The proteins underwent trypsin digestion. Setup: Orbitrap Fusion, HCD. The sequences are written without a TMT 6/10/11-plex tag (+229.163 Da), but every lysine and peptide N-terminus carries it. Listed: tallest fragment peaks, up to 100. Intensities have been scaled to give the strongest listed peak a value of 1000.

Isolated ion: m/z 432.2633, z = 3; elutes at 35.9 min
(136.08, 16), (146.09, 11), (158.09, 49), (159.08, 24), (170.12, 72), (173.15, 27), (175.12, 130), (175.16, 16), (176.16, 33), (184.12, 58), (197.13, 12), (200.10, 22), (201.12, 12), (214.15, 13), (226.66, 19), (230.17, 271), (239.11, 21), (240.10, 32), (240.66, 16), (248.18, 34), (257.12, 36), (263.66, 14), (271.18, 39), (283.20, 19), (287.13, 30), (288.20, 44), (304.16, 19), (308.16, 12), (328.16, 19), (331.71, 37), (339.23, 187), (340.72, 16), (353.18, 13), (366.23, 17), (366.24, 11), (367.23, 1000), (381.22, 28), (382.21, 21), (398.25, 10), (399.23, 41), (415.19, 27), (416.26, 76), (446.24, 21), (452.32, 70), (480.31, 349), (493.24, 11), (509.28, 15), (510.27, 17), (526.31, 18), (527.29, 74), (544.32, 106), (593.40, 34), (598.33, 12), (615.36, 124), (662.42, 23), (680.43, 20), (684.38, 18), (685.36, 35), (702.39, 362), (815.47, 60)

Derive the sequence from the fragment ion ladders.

From precursor m/z 432.2633 and charge 3+, the neutral mass comes to 1293.768 Da.

y fragments, read from the C-terminus, starting with one water and one proton (19.018):
y1 175.12: +156.10 = R
y2 288.20: +113.08 = L/I
y3 416.26: +128.06 = Q
y4 544.32: +128.06 = Q
y5 615.36: +71.04 = A
y6 702.39: +87.03 = S
y7 815.47: +113.08 = L/I
MH+ exceeds the last y ion by 479.31, corresponding to a gap (could be H + L/I, after taking off the terminal +229.16, in either order)

We read the b series from the N-terminus, starting from a proton (1.007):
b1 367.23: +366.22 = H with the terminal +229.16
b2 480.31: +113.08 = L/I
b3 593.40: +113.09 = L/I
b4 680.43: +87.03 = S

The peptide matched here is HILSAQQLR; its mass is calculated as 1293.772 Da. Note that the steps do not separate L from I.

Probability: 0.99
Assigned peaks: y1-NH3 158.09, SA internal 159.08, y1 175.12, b1++ 184.12, AQ internal 200.10, LS internal 201.12, tag ion 230.17, b2++ 240.66, QQ internal 257.12, y2-NH3 271.18, SAQ internal 287.13, y2 288.20, AQQ internal 328.16, b4-H2O++ 331.71, a1 339.23, b4++ 340.72, b1 367.23, y3-H2O 398.25, y3-NH3 399.23, SAQQ internal 415.19, y3 416.26, a2 452.32, b2 480.31, y4-H2O 526.31, y4-NH3 527.29, y4 544.32, b3 593.40, y5-NH3 598.33, y5 615.36, b4-H2O 662.42, b4 680.43, y6-H2O 684.38, y6-NH3 685.36, y6 702.39, y7 815.47